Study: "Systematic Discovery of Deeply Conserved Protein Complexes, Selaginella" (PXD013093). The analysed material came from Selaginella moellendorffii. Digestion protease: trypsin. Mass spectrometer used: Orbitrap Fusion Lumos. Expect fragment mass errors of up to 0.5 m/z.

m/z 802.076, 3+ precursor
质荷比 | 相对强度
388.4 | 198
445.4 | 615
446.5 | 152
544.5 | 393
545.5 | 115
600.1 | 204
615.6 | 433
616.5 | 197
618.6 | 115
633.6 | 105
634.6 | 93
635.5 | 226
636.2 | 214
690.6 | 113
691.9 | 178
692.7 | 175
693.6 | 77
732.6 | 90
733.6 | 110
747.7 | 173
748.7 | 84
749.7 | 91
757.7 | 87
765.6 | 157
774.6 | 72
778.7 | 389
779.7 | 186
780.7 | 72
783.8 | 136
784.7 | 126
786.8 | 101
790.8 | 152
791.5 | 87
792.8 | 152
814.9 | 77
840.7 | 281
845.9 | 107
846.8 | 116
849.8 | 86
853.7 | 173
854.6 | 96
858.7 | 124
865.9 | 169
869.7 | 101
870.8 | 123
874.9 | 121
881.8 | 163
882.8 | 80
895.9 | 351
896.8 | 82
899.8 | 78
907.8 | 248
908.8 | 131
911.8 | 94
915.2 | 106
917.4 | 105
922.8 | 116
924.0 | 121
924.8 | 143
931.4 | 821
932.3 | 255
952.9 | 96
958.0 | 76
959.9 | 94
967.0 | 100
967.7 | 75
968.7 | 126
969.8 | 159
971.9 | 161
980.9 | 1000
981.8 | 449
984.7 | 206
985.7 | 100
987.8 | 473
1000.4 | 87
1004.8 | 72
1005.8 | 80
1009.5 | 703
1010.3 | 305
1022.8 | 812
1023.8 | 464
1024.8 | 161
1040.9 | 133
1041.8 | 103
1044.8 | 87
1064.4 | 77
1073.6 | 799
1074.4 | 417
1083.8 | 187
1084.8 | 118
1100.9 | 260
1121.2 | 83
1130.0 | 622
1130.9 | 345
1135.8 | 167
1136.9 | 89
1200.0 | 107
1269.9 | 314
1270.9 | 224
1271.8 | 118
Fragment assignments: 388.4 = y3, 445.4 = y4, 544.5 = y5, 615.6 = y6, 778.7 = y7, 907.8 = y8, 1022.8 = y9, 1135.8 = y10, 690.6 = b6, 853.7 = b7, 984.7 = b8, 1083.8 = b9, 600.1 = b10++, 1269.9 = b11, 635.5 = b11++, 749.7 = b13++, 895.9 = b15++, 931.4 = b16++, 980.9 = b17++, 1009.5 = b18++, 1130.0 = b20++, 1004.8 = y9-H2O, 1064.4 = b19-H2O++, 446.5 = y4 M+1, 545.5 = y5 M+1, 616.5 = y6 M+1, 779.7 = y7 M+1, 854.6 = b7 M+1, 908.8 = y8 M+1, 985.7 = b8 M+1, 1023.8 = y9 M+1, 1084.8 = b9 M+1, 1136.9 = y10 M+1, 1270.9 = b11 M+1
Match: KGYEVLYMVDAIDEYAVGQLK 99%
Modified residues: none
Molecular formula: C110H170N24O34S
Explained intensity: 50%
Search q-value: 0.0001
Precursor neutral mass: 2403.206 Da